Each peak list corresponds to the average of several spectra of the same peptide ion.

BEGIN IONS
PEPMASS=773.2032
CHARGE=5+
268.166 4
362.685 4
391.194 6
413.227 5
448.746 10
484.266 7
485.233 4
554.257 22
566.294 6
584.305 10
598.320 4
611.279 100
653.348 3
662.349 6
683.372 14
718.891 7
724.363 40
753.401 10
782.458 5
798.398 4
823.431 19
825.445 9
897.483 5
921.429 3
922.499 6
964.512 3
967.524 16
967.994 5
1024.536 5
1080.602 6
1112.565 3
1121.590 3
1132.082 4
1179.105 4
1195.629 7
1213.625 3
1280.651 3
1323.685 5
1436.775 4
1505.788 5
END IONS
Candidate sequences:
1. ATLKPEGQAALDQLYSQLSNLDPKDGSVVVLGYTDR (0.99)
Modified residues: none; Molecular formula: C169H273N45O58; Share of listed intensity explained: 90%; Protein: Outer membrane protein A (ompA, P0A910); Position in protein: 228-263; Species: Escherichia coli; Order not fixed by the main ion series: A1-Q8, S16-Q17, S19-L21, P23-K24, D25-V28, T34-R36
Peak assignments:
268.166	b(3)-H2O
362.685	y(6)²⁺
391.194	y(3)
413.227	b(8)²⁺
448.746	b(9)²⁺
484.266	b(10)²⁺
485.233	int(PKDGS)
554.257	y(4)
584.305	int(PKDGSV)
598.320	b(12)²⁺
611.279	y(5)
653.348	b(13)-H2O²⁺
662.349	b(13)²⁺
718.891	b(14)²⁺
724.363	y(6)
753.401	y(14)²⁺
823.431	y(7)
825.445	b(8)
922.499	y(8)
964.512	b(18)²⁺
967.524	b(10)
967.994	y(18)²⁺
1024.536	y(19)²⁺
1080.602	b(11)
1121.590	b(21)²⁺
1132.082	y(21)²⁺
1179.105	b(22)²⁺
1195.629	b(12)
1213.625	y(22)²⁺
1280.651	y(12)
1323.685	b(13)
1436.775	b(14)
1505.788	y(14)

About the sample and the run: Sample origin: Escherichia coli. Fragmentation = HCD.